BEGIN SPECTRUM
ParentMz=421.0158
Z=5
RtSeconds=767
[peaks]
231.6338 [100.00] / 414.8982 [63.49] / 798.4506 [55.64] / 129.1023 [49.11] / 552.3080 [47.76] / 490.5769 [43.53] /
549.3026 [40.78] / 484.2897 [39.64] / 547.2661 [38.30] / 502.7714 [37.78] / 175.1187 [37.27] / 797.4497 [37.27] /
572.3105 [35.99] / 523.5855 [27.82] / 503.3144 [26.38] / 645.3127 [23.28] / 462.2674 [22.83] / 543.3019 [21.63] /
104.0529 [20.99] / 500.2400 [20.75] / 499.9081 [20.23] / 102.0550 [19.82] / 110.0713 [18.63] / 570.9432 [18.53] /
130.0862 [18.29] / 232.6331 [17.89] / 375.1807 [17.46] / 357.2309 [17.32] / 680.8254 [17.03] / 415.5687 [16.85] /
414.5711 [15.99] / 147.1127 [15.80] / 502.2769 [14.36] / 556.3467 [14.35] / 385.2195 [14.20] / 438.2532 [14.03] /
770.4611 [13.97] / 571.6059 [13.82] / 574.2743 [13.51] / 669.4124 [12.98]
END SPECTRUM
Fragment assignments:
147.1127: y1 +K
462.2674: y4 +AMI
645.3127: b10++
680.8254: b11++ +A
499.9081: b12+++ +H
523.5855: b13+++ +A
547.2661: b14+++ +A
570.9432: b15+++ +A
129.1023: y1-H2O
130.0862: y1-NH3
102.0550: immonium E
104.0529: immonium M
110.0713: immonium H
500.2400: b12+++ 13C
Possible peptides:
#1 RMEEMKARQEAHAAAMIK (fairly confident)
Elemental formula: C86H149N29O26S3
Monoisotopic mass: 2100.0391 Da
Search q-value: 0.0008
Organism: Akkermansia muciniphila
Residues whose order the peaks leave open: R1-E10, M16-I17

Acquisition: Sample: Akkermansia muciniphila ATCC BAA-835. Recorded for this sample: strain: MucT (ATCC BAA-835); material: cells; medium: basal medium; treatment: vehicle control; time: 21 h. Proteins were subjected to digestion with trypsin. Instrument: Orbitrap Exploris 480 (fragmentation by HCD).